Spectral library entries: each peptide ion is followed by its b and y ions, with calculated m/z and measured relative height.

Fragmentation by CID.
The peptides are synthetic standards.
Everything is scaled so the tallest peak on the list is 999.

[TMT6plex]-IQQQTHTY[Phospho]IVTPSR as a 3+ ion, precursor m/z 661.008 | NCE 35
• (230.629,110) y4(2+)
• (262.151,20) y2
• (343.254,120) b1
• (359.204,310) y3
• (458.220,50) y7(2+)
• (460.251,320) y4
• (471.313,120) b2
• (483.272,190) b6(2+)
• (508.744,110) y8(2+)
• (533.796,190) b7(2+)
• (559.320,310) y5
• (577.274,180) y9(2+)
• (599.371,170) b3
• (627.798,619) y10(2+)
• (655.311,999) b8(2+)
• (672.404,190) y6
• (691.827,20) y11(2+)
• (711.853,380) b9(2+)
• (727.430,260) b4
• (755.856,20) y12(2+)
• (761.387,300) b10(2+)
• (811.911,160) b11(2+)
• (819.885,50) y13(2+)
• (828.478,410) b5
• (860.437,50) b12(2+)
• (903.953,140) b13(2+)
• (915.434,280) y7
• (965.537,150) b6
• (1016.481,390) y8
• (1066.584,20) b7
• (1153.540,40) y9
• (1254.588,20) y10

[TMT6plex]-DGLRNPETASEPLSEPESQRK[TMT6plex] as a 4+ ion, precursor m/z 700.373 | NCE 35
• (330.721,10) y3(2+)
• (336.206,90) b4(2+)
• (345.197,90) b1
• (374.237,250) y4(2+)
• (376.276,100) y1
• (393.227,90) b5(2+)
• (402.219,30) b2
• (438.759,10) y5(2+)
• (441.753,20) b6(2+)
• (487.285,989) y6(2+)
• (506.275,110) b7(2+)
• (515.303,80) b3
• (532.377,30) y2
• (551.806,40) y7(2+)
• (556.799,60) b8(2+)
• (592.317,100) b9(2+)
• (635.833,130) b10(2+)
• (639.664,10) y15(3+)
• (651.864,20) y9(2+)
• (660.435,30) y3
• (671.404,50) b4
• (747.467,40) y4
• (748.881,90) b12(2+)
• (762.063,10) y18(3+)
• (764.912,40) y11(2+)
• (785.447,40) b5
• (799.757,40) y19(3+)
• (808.428,120) y12(2+)
• (818.764,270) y20(3+)
• (843.947,90) y13(2+)
• (876.510,50) y5
• (882.500,999) b6
• (894.470,240) y14(2+)
• (913.460,619) b15(2+)
• (958.992,10) y15(2+)
• (973.563,110) y6
• (1007.518,180) y16(2+)
• (1011.542,10) b7
• (1026.508,120) b17(2+)
• (1064.540,40) y17(2+)
• (1102.605,10) y7
• (1183.627,10) b9
• (1189.637,20) y8
• (1270.659,20) b10
• (1399.702,70) b11

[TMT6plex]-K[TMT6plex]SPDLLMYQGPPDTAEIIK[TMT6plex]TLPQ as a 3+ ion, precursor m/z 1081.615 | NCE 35
• (443.774,96) b4(2+)
• (500.316,36) b5(2+)
• (556.858,108) b6(2+)
• (587.428,24) b1
• (621.387,12) y9(2+)
• (622.378,120) b7(2+)
• (674.460,12) b2
• (703.910,144) b8(2+)
• (767.939,253) b9(2+)
• (796.450,373) b10(2+)
• (815.519,84) y5
• (826.477,205) y13(2+)
• (844.976,36) b11(2+)
• (854.988,36) y14(2+)
• (886.540,60) b4
• (928.603,84) y6
• (951.016,265) b13(2+)
• (999.624,36) b5
• (1000.549,999) y16(2+)
• (1037.058,96) b15(2+)
• (1041.687,48) y7
• (1101.579,108) b16(2+)
• (1112.708,60) b6
• (1158.121,156) b17(2+)
• (1170.729,48) y8
• (1214.664,144) b18(2+)
• (1241.767,48) y9
• (1243.748,96) b7
• (1342.814,60) y10
• (1393.292,36) b19(2+)
• (1406.812,84) b8
• (1443.816,84) b20(2+)
• (1500.358,541) b21(2+)
• (1534.870,169) b9
• (1554.894,24) y12
• (1591.892,193) b10
• (1651.947,60) y13
• (1708.968,60) y14

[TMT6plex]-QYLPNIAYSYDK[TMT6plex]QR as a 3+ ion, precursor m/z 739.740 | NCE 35
• (303.178,30) y2
• (330.721,775) y3(2+)
• (358.229,268) b1
• (388.235,45) y4(2+)
• (469.766,15) y5(2+)
• (513.282,104) y6(2+)
• (521.292,447) b2
• (594.814,104) y7(2+)
• (630.333,164) y8(2+)
• (634.376,954) b3
• (660.435,268) y3
• (686.875,89) y9(2+)
• (731.429,89) b4
• (743.896,30) y10(2+)
• (775.462,104) y4
• (792.423,999) y11(2+)
• (845.472,581) b5
• (848.965,179) y12(2+)
• (930.496,701) y13(2+)
• (938.526,119) y5
• (958.022,104) b12(2+)
• (958.556,239) b6
• (1022.051,492) b13(2+)
• (1025.558,283) y6
• (1029.593,388) b7
• (1188.621,253) y7
• (1192.656,60) b8
• (1259.658,194) y8
• (1279.688,15) b9
• (1372.742,30) y9
• (1557.779,209) b11
• (1583.838,119) y11

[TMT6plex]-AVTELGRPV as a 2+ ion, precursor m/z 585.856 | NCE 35
• (215.139,110) y2
• (301.207,150) b1
• (371.240,10) y3
• (400.276,120) b2
• (428.262,50) y4
• (435.756,10) y8(2+)
• (478.790,999) b7(2+)
• (501.323,70) b3
• (527.316,110) b8(2+)
• (541.346,340) y5
• (630.366,440) b4
• (670.388,40) y6
• (743.450,180) b5
• (771.436,190) y7
• (800.472,180) b6
• (870.504,170) y8
• (956.573,20) b7

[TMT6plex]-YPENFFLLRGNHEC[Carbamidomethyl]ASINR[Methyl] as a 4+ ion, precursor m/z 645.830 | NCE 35
• (208.634,20) y3(2+)
• (252.150,20) y4(2+)
• (303.178,110) y2
• (367.684,20) y6(2+)
• (393.234,130) b1
• (416.262,130) y3
• (432.206,80) y7(2+)
• (443.214,40) y11(3+)
• (490.286,50) b2
• (500.735,110) y8(2+)
• (503.294,390) y4
• (518.604,90) y13(3+)
• (557.757,80) y9(2+)
• (567.627,210) y14(3+)
• (573.305,280) b12(3+)
• (574.331,589) y5
• (586.267,90) y10(2+)
• (616.319,460) b13(3+)
• (616.649,999) y15(3+)
• (619.329,460) b3
• (654.664,170) y16(3+)
• (664.318,210) y11(2+)
• (669.663,669) b14(3+)
• (693.342,300) b15(3+)
• (705.393,130) b9(2+)
• (722.353,170) b16(3+)
• (730.029,50) y18(3+)
• (733.372,330) b4
• (733.903,30) b10(2+)
• (734.361,939) y6
• (760.047,190) b17(3+)
• (777.402,579) y13(2+)
• (790.925,589) b11(2+)
• (798.062,40) b18(3+)
• (850.936,949) y14(2+)
• (859.454,989) b12(2+)
• (863.404,150) y7
• (880.440,210) b5
• (923.976,20) b13(2+)
• (924.470,270) y15(2+)
• (981.492,60) y16(2+)
• (1027.509,50) b6
• (1039.509,30) b15(2+)
• (1114.506,10) y9
• (1139.568,10) b17(2+)
• (1140.593,20) b7
• (1327.628,10) y11